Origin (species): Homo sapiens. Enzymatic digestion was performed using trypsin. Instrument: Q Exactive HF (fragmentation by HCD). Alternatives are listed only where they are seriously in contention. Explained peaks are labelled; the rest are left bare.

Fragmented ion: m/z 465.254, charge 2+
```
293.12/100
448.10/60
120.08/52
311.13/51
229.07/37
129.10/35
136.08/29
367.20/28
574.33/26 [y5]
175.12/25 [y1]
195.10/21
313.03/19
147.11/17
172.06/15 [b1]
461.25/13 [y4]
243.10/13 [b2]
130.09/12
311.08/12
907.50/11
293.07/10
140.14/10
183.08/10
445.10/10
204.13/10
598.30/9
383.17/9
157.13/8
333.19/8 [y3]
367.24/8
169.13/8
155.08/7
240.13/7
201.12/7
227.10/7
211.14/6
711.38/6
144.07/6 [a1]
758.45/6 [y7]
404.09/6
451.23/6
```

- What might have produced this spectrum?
  [Acetyl]-EALLQASR [90%]

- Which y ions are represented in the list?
  y1, y3, y4, y5 and y7.